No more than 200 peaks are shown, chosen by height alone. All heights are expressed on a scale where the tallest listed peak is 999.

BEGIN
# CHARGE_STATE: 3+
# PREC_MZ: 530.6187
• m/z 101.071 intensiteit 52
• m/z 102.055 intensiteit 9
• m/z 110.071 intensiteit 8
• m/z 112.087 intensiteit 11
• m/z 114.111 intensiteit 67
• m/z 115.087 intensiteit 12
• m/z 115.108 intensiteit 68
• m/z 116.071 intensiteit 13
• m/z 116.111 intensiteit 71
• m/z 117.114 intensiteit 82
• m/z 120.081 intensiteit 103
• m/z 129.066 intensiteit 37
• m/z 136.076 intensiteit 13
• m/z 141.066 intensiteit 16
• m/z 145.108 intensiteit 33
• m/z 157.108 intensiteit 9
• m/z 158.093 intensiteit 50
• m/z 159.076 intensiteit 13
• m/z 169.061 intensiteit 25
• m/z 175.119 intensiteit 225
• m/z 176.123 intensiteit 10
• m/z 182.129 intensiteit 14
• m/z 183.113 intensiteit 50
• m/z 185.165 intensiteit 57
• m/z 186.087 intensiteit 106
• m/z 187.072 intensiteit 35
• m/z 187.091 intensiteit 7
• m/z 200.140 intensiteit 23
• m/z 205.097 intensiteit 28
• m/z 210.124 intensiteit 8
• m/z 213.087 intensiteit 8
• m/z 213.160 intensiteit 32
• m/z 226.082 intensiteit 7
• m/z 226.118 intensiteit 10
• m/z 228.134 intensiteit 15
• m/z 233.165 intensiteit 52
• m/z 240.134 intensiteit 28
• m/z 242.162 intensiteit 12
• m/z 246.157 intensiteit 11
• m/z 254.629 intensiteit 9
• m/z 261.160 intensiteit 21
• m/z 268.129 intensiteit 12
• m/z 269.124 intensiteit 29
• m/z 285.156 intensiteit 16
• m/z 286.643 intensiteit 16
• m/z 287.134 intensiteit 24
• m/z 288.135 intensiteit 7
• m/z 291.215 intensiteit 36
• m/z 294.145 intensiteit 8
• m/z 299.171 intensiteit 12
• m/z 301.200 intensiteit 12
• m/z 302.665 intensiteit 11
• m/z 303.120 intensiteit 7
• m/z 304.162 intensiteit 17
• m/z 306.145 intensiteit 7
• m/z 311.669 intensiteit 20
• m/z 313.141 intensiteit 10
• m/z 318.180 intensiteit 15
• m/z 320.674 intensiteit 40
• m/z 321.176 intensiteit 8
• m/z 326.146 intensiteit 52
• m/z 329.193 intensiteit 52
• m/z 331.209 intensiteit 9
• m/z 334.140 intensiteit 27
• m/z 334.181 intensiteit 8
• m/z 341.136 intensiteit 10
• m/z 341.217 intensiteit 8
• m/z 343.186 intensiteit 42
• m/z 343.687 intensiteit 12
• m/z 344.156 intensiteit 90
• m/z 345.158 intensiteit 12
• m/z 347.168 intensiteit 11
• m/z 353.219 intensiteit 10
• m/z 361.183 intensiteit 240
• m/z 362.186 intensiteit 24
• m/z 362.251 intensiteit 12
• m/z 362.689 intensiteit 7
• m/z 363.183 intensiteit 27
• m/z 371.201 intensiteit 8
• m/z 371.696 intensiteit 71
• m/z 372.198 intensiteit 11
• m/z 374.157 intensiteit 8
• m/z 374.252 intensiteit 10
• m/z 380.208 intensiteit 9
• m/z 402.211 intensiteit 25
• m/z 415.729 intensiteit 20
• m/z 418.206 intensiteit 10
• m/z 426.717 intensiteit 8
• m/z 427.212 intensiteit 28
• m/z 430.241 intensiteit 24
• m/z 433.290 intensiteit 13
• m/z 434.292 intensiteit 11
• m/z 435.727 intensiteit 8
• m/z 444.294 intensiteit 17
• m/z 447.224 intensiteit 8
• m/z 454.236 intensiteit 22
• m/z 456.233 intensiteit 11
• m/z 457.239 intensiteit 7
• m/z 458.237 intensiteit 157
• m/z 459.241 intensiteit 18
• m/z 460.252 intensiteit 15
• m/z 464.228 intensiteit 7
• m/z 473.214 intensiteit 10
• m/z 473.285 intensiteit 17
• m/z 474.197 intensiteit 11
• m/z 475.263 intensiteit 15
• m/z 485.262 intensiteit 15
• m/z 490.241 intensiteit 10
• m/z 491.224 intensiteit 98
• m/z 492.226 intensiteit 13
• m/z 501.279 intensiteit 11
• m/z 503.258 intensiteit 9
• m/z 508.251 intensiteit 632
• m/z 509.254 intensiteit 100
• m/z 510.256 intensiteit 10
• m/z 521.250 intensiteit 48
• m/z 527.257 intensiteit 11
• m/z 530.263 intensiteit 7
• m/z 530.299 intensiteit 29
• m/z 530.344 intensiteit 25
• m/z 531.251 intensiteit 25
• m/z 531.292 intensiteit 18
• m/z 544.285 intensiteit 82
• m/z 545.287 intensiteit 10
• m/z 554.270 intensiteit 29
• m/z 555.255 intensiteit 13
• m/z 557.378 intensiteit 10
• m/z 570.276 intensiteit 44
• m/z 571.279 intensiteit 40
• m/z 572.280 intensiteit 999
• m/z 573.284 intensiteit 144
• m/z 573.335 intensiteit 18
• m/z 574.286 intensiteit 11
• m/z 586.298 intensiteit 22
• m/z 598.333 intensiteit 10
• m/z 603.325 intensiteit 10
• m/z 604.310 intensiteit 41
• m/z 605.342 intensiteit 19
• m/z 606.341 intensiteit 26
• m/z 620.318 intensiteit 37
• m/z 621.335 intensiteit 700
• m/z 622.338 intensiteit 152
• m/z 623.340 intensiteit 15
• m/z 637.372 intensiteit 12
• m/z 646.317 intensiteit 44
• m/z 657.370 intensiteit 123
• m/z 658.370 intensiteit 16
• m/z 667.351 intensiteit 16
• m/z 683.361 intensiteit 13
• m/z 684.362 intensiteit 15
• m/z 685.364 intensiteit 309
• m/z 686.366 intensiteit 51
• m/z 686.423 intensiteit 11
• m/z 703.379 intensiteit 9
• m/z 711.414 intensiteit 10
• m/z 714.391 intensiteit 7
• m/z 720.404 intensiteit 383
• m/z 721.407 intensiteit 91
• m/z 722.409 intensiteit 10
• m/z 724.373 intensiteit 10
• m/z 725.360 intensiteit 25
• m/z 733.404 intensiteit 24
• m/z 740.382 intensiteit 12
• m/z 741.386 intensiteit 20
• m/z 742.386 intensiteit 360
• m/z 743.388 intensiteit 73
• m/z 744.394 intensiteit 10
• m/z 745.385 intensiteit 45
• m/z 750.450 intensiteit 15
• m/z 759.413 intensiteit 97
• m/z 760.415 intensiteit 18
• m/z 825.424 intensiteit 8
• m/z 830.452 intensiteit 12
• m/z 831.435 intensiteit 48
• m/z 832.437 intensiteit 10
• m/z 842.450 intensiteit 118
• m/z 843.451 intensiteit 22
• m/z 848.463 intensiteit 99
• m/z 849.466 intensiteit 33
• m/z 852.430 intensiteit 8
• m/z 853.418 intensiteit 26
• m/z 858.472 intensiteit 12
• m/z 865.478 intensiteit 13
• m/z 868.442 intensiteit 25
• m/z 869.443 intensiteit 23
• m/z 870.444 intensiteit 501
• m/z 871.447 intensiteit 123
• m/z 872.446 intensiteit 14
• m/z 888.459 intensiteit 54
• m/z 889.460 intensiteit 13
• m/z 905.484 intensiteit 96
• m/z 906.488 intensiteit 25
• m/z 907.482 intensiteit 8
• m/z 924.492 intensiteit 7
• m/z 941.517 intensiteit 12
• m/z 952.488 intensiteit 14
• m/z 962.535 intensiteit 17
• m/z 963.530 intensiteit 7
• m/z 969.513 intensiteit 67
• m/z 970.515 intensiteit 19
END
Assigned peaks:
175.12 → y1 +R
304.16 → y2 +E
361.18 → y3 +G
508.25 → y4 +F
254.63 → y4^2+
621.34 → y5 +L
720.40 → y6 +V
848.46 → y7 +Q
905.48 → y8 +G
242.16 → b1 +(itraq4)-P
329.19 → b2 +S
458.24 → b3 +E
572.28 → b4 +N
685.36 → b5 +L
742.39 → b6 +G
870.44 → b7 +Q
969.51 → b8 +V
157.11 → y1-H2O
158.09 → y1-NH3
287.13 → y2-NH3
344.16 → y3-NH3
490.24 → y4-H2O
491.22 → y4-NH3
603.33 → y5-H2O
604.31 → y5-NH3
703.38 → y6-NH3
830.45 → y7-H2O
831.44 → y7-NH3
415.73 → y7-H2O^2+
888.46 → y8-NH3
501.28 → y9-NH3^2+
554.27 → b4-H2O
555.26 → b4-NH3
667.35 → b5-H2O
724.37 → b6-H2O
725.36 → b6-NH3
852.43 → b7-H2O
853.42 → b7-NH3
952.49 → b8-NH3
301.20 → a2
430.24 → a3
544.29 → a4
657.37 → a5
714.39 → a6
842.45 → a7
941.52 → a8
159.08 → internal-GE-CO
169.06 → internal-GE-H2O
185.17 → internal-VL-CO
186.09 → internal-GQ
187.07 → internal-GE
200.14 → internal-NL-CO
205.10 → internal-FG
213.16 → internal-VL
228.13 → internal-NL
233.17 → internal-LF-CO
261.16 → internal-LF
285.16 → internal-NLG
299.17 → internal-LGQ
318.18 → internal-LFG
334.14 → internal-FGE
341.22 → internal-QVL
447.22 → internal-LFGE
101.07 → Q immonium
102.06 → E immonium
112.09 → R-NH3 immonium
120.08 → F immonium
145.11 → tag ion
114.11 → reporter ion
115.11 → reporter ion
116.11 → reporter ion
117.11 → reporter ion
176.12 → y1 isotope
187.09 → internal-GQ isotope
288.14 → y2-NH3 isotope
345.16 → y3-NH3 isotope
362.19 → y3 isotope
459.24 → b3 isotope
492.23 → y4-NH3 isotope
509.25 → y4 isotope
510.26 → y4 2nd isotope
545.29 → a4 isotope
573.28 → b4 isotope
574.29 → b4 2nd isotope
622.34 → y5 isotope
623.34 → y5 2nd isotope
658.37 → a5 isotope
686.37 → b5 isotope
721.41 → y6 isotope
722.41 → y6 2nd isotope
743.39 → b6 isotope
744.39 → b6 2nd isotope
832.44 → y7-NH3 isotope
843.45 → a7 isotope
849.47 → y7 isotope
871.45 → b7 isotope
872.45 → b7 2nd isotope
889.46 → y8-NH3 isotope
906.49 → y8 isotope
970.52 → b8 isotope
Assignment: (itraq4)-PSENLGQVLFGER
Posterior probability: 0.99
Alternatives: n/a
PTMs: an iTRAQ 4-plex tag on the N-terminus; Calculated monoisotopic mass: 1588.8331 Da; Mass error: +0.7 ppm; Cleavages seen: 12 of 12; From protein: Transmembrane 9 superfamily member 2 (Tm9sf2, P58021); Neutral mass: 1588.834 Da

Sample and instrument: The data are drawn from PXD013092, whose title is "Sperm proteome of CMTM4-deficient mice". The sample was taken from Mus musculus. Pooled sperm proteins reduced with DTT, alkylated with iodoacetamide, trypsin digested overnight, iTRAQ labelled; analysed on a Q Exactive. The sample: material: sperm; itraq mix: Cmtm4 knockout and wild type. Protease used: trypsin. Mass spectrometer used: Q Exactive.